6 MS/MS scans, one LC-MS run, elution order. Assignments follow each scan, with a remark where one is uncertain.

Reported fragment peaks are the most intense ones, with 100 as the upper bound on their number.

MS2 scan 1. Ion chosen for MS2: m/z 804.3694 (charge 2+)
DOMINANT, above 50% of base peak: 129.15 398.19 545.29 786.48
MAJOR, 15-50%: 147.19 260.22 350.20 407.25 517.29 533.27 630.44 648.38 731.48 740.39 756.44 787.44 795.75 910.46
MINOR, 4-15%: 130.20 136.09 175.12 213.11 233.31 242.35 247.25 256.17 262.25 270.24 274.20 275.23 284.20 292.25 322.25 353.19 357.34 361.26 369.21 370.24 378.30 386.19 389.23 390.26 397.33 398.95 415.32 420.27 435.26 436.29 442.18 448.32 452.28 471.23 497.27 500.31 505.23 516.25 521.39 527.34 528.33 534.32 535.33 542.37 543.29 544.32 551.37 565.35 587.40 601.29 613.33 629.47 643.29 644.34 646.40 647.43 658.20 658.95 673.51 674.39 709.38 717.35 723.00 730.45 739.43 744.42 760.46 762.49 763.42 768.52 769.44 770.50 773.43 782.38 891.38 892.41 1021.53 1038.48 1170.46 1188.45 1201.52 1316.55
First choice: unassigned
Measured neutral mass: 1606.724 Da

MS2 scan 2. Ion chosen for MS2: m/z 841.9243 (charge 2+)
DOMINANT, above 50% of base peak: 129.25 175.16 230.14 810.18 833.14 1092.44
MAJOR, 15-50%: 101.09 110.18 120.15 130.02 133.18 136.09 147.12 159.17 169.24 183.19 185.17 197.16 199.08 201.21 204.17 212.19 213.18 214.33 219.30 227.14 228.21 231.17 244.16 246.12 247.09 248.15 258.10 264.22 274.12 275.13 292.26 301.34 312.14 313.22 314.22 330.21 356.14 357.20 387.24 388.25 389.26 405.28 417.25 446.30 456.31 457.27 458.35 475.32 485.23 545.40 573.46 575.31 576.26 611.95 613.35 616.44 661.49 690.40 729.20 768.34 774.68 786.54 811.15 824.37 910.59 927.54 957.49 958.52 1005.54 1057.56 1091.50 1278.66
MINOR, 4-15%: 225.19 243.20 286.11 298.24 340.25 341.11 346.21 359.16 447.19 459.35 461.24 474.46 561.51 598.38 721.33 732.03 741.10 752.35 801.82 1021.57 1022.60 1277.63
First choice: QYLSVSNSIDETVAR at M+1
Estimated confidence: 0.98
Share of listed intensity explained: 21%
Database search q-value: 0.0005
Measured neutral mass: 1681.834 Da (M+1 peak)
Marked peaks: a1+ 101.09, imm(Y) 136.09, y1+ 175.16, y2-H2O+ 228.21, y2+ 246.12, a2+ 264.22, b2-H2O+ 274.12, b2-NH3+ 275.13, b2+ 292.26, b3-H2O+ 387.24, b3-NH3+ 388.25, b3+ 405.28, y4+ 446.30, b4-NH3+ 475.32, y5+ 575.31, y6+ 690.40, y10+ 1091.50, y12+ 1277.63

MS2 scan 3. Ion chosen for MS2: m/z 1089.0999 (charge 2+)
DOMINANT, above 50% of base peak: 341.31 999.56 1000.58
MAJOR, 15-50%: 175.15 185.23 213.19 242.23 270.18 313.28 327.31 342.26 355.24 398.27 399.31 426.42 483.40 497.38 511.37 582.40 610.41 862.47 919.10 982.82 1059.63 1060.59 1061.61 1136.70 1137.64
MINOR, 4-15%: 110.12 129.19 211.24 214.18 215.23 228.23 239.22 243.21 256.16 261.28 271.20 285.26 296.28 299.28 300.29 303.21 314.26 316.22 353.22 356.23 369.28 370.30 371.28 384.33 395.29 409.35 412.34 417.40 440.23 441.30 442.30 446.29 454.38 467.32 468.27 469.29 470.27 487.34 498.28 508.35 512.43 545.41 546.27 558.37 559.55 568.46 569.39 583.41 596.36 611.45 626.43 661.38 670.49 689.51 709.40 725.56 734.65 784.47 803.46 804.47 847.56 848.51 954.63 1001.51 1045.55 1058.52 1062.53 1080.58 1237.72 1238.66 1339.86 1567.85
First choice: VLGAIGVVETTHPVN[+0.9840]MAALQR
Estimated confidence: 0.85
Close rivals: anything else 0.15
Share of listed intensity explained: 46%
Measured neutral mass: 2176.185 Da
Marked peaks: imm(H) 110.12, y1+ 175.15, a2+ 185.23, b2+ 213.19, a3+ 242.23, b3+ 270.18, y2-H2O+ 285.26, y2+ 303.21, a4+ 313.28, b4+ 341.31, y3-H2O+ 398.27, a5+ 426.42, b5+ 454.38, y4-H2O+ 469.29, a6+ 483.40, y4+ 487.34, b6+ 511.37, y5+ 558.37, y10++ 569.39, a7+ 582.40, b7+ 610.41, y12++ 670.49, y6+ 689.51, b8+ 709.40, y14++ 784.47, y7+ 804.47, y16++ 862.47, y17++ 919.10, y18++ 954.63, y9+ 1000.58, y9+ M+1 1001.51, y10+ 1137.64, y11+ 1238.66, y12+ 1339.86, y14+ 1567.85

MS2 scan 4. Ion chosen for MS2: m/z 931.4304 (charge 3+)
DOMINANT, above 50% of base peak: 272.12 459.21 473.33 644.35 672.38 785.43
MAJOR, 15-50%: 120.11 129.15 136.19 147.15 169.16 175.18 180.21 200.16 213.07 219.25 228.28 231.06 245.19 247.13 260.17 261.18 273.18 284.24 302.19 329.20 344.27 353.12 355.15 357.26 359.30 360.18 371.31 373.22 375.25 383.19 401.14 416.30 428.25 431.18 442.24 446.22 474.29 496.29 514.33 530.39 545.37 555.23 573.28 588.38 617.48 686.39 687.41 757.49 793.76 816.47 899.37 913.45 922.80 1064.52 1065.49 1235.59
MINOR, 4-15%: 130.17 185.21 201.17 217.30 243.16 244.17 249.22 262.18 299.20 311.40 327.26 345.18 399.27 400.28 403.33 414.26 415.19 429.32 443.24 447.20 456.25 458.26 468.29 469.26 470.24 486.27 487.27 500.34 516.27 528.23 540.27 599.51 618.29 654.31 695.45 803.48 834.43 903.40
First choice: not identified
Measured neutral mass: 2791.269 Da

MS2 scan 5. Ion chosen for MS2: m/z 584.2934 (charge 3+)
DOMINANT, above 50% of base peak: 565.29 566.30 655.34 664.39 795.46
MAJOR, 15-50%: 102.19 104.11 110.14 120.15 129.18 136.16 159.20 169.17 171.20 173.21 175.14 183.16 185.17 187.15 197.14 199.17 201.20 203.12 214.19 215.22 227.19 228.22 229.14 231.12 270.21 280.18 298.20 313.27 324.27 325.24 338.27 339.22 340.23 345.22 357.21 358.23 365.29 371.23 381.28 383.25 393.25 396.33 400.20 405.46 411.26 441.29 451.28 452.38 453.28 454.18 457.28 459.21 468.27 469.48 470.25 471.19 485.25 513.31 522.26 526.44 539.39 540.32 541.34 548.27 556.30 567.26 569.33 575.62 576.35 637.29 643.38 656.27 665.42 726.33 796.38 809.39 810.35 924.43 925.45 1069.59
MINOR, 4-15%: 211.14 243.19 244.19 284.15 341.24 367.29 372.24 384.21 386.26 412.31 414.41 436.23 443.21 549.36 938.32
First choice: [+26.0157]-VATLEDATEMVNLYR
Estimated confidence: 0.85
Close rivals: anything else 0.15
Share of listed intensity explained: 43%
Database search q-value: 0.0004
Measured neutral mass: 1749.858 Da
Marked peaks: imm(M) 104.11, imm(Y) 136.16, a2+ 169.17, y1+ 175.14, b2+ 197.14, a3+ 270.21, b3-H2O+ 280.18, b3+ 298.20, y2+ 338.27, b4-H2O+ 393.25, b8-H2O++ 405.46, b4+ 411.26, b8++ 414.41, y3+ 451.28, y8++ 513.31, b5-H2O+ 522.26, b5+ 540.32, y4-NH3+ 548.27, y4+ 565.29, b6-H2O+ 637.29, b6+ 655.34, b6+ M+1 656.27, y5+ 664.39, y5+ M+1 665.42, b7+ 726.33, y6+ 795.46, y6+ M+1 796.38, b8-H2O+ 809.39, y7+ 924.43

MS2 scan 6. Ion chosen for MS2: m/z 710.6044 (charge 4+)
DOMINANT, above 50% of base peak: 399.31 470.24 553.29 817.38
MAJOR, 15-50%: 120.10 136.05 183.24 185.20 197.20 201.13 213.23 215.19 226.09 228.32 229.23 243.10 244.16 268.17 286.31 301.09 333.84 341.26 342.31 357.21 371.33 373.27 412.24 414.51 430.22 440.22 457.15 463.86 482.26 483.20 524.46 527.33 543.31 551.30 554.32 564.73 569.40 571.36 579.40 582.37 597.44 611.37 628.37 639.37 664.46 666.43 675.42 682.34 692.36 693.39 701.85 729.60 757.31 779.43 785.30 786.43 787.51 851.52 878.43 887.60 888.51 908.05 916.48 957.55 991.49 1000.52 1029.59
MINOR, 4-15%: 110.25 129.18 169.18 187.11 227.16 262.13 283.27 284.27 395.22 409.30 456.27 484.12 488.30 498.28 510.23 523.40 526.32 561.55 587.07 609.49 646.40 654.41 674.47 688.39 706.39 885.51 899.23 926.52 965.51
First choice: [+26.0157]-LGAMATINQVIDQETAQLVAEEM[+15.9949]GHK
Estimated confidence: 0.90
Share of listed intensity explained: 31%
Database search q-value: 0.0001
Measured neutral mass: 2838.388 Da
Marked peaks: imm(H) 110.25, y1-H2O+ 129.18, a2+ 169.18, b2+ 197.20, b3+ 268.17, y3+ 341.26, b4+ 399.31, b5+ 470.24, y4+ 488.30, b6-H2O+ 553.29, b6-H2O+ M+1 554.32, b6+ 571.36, b7-H2O+ 666.43, y7+ 817.38, y15++ 851.52, y16++ 908.05, y8+ 916.48, b9+ 926.52, y17++ 957.55, y9+ 1029.59

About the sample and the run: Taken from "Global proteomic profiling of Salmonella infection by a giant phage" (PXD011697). Recorded for this sample: organism: Salmonella enterica serovar Typhimurium; material: cells; medium: M9CA medium with glucose. Protein cleavage by trypsin. Instrument: Orbitrap Fusion Lumos. MS2 resolution: low (0.5 m/z tolerance).